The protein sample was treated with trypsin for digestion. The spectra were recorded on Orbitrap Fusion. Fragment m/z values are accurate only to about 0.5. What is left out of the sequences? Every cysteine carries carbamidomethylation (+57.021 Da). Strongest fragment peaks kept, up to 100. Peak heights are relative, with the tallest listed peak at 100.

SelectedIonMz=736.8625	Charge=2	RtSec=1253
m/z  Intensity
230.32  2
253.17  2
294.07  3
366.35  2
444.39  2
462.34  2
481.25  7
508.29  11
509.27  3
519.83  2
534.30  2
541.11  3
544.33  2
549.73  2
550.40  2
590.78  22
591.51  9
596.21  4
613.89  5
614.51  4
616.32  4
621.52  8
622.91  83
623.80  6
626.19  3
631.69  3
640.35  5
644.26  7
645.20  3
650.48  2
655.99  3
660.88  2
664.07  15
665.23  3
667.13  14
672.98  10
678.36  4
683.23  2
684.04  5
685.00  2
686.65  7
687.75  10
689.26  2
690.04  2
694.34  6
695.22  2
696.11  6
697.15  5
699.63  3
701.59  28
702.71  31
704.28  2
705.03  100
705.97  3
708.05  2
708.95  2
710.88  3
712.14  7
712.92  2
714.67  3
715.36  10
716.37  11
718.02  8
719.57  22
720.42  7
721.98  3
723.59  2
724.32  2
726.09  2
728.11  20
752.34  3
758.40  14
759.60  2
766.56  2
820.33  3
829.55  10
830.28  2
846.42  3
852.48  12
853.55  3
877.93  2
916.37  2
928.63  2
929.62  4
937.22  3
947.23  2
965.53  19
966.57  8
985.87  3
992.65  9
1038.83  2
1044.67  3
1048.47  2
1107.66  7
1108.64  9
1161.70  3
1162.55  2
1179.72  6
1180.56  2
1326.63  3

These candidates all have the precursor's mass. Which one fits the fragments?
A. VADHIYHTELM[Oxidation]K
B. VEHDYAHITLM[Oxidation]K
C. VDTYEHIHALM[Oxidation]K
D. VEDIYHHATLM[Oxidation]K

B
Matched b and y ions stand at 8 for A, 19 for B, 7 for C and 11 for D.

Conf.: near certain, 99%
Labelled peaks: y10++ (622.91) | prec-H2O++ (728.11) | b8 (965.53) | b11++ (664.07) | y6 (758.40) | b7 (852.48) | y4 (508.29) | b6 (715.36) | y11++ (687.75) | y7 (829.55) | y8 (992.65) | y5 (621.52) | b8 isotope (966.57) | y9 (1107.66) | b4 (481.25) | b5 (644.26) | b10 (1179.72) | a5 (616.32) | b7 isotope (853.55) | y4 isotope (509.27) | b10-H2O (1161.70) | b11 (1326.63) | b5 isotope (645.20) | b3 (366.35) | b10-H2O isotope (1162.55) | b9-H2O (1048.47) | b10 isotope (1180.56)